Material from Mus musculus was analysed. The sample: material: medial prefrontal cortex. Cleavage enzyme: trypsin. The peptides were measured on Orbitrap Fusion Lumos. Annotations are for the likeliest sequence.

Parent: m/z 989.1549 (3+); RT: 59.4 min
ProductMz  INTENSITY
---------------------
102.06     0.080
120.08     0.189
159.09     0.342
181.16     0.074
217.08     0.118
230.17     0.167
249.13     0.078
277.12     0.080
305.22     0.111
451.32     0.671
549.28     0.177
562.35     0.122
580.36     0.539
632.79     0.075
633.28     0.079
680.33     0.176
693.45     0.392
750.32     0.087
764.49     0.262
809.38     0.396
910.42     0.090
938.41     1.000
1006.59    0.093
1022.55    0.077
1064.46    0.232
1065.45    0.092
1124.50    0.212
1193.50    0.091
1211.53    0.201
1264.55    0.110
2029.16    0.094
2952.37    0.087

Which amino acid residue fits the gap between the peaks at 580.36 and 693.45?
Peak-to-peak difference 113.09; matches leucine or isoleucine (L/I), residue mass 113.08.

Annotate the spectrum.
451.32 → y1
580.36 → y2
693.45 → y3
764.49 → y4
549.28 → b2
680.33 → b3
809.38 → b4
938.41 → b5
1124.50 → b6
1211.53 → b7
562.35 → y2-H2O
1193.50 → b7-H2O
1264.55 → b8-H2O
910.42 → a5
217.08 → internal-SE
249.13 → internal-FE-CO
277.12 → internal-FE
102.06 → imm E
120.08 → imm F
159.09 → imm W
305.22 → cleaved tag

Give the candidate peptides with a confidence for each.
(tmtpro)-DEMEEWSASEANLFEEALEK(tmtpro)
Probability: 0.99

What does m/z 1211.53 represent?
The peak at m/z 1211.53 belongs to b7, i.e. the first 7 residues (DEMEEWS), charge 1+.